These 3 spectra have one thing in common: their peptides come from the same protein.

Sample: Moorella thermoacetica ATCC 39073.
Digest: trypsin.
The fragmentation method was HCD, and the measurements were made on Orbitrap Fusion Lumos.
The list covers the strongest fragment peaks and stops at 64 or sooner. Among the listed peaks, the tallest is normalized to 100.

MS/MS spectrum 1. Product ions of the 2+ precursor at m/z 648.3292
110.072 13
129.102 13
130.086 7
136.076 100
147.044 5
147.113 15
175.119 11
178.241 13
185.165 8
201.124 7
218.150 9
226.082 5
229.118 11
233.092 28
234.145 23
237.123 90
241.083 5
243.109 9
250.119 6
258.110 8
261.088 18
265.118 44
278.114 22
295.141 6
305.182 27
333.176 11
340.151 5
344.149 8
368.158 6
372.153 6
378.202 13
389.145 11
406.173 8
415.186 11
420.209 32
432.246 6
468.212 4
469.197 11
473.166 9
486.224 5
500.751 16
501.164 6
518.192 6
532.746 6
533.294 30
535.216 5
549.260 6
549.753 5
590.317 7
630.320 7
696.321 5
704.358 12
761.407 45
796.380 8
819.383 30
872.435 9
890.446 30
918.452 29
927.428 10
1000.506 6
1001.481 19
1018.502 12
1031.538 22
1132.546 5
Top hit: TYLVDNGTVDAK
Match confidence: 0.99
Assigned peaks: 136.076: Imm-Y; 237.123: a2; 265.118: b2; 533.294: y5; 819.383: y8; 918.452: y9; 1031.538: y10; 147.113: y1; 129.102: y1-H2O; 378.202: b3; 704.358: y7; 333.176: y3; 218.150: y2; 590.317: y6; 130.086: y1-NH3; 201.124: y2-NH3; 432.246: y4
Likely also present: YNQEIDIDASK, charge 2, m/z 648.31; its peaks: 234.145: y2; 278.114: b2; 305.182: y3; 406.173: b3; 420.209: y4; 535.216: b4; 761.407: y7; 890.446: y8; 1018.502: y9; 1132.546: y10

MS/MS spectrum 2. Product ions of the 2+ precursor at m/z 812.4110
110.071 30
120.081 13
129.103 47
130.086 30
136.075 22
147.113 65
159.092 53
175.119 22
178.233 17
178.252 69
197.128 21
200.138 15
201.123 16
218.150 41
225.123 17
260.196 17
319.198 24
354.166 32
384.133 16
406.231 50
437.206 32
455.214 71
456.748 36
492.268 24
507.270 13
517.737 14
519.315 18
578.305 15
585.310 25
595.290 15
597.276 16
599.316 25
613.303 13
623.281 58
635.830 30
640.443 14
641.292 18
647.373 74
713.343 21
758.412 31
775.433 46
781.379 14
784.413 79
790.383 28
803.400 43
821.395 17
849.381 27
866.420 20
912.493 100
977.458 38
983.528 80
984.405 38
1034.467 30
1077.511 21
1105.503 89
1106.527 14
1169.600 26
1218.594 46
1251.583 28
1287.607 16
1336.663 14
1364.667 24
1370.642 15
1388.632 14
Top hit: [Gln->pyro-Glu]-QLETWAHQGAISTAK
Match confidence: 0.99
Assigned peaks: 912.493: y9; 1105.503: b10; 983.528: y10; 647.373: y7; 455.214: b4; 147.113: y1; 623.281: b5-H2O; 159.092: Imm-W; 406.231: y4; 129.103: y1-H2O; 1218.594: b11; 775.433: y8; 803.400: p-H2O++; 218.150: y2; 977.458: b8; 456.748: y9++; 354.166: b3; 437.206: b4-H2O; 758.412: y8-NH3; 110.071: Imm-H; 130.086: y1-NH3; 1034.467: b9; 635.830: y12++; 849.381: b7; 1169.600: y11; 585.310: y11++; 492.268: y10++; 319.198: y3; 1077.511: a10; 197.128: a2; 641.292: b5; 519.315: y5; 821.395: a7; 225.123: b2; 1287.607: b12-H2O; 201.123: y2-NH3; 200.138: y2-H2O; 517.737: b9++

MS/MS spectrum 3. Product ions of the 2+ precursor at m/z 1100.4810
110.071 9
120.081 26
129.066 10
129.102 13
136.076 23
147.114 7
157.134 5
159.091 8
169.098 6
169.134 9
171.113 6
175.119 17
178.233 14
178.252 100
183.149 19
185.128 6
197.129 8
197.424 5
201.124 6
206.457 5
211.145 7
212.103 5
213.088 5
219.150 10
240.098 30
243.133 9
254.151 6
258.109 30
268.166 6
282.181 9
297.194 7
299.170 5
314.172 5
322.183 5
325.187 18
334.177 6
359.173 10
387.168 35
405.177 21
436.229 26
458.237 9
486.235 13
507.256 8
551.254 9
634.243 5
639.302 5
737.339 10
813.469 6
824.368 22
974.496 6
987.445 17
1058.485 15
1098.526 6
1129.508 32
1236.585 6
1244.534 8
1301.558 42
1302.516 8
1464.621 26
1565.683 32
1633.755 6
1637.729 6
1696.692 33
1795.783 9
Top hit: EQFVMTYGDAAYSWDNFR
Match confidence: 0.99
Assigned peaks: 1301.558: y11; 387.168: b3-H2O; 1696.692: y14; 1565.683: y13; 1129.508: y9; 240.098: b2-H2O; 258.109: b2; 120.081: Imm-F; 436.229: y3; 1464.621: y12; 136.076: Imm-Y; 824.368: y6; 405.177: b3; 987.445: y7; 175.119: y1; 1058.485: y8; 486.235: b4-H2O; 737.339: y5; 551.254: y4; 1795.783: y15; 1244.534: y10; 159.091: Imm-W; 322.183: y2

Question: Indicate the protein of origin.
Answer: cGAS/DncV-like nucleotidyltransferase C-terminal helical domain-containing protein (Moth_0635, Q2RKS6).

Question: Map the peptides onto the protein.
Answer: QLETWAHQGAISTAK (7-21), EQFVMTYGDAAYSWDNFR (85-102), TYLVDNGTVDAK (207-218).

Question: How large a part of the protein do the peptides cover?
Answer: Residues covered: 45; residues in the protein: 296; coverage: 15%.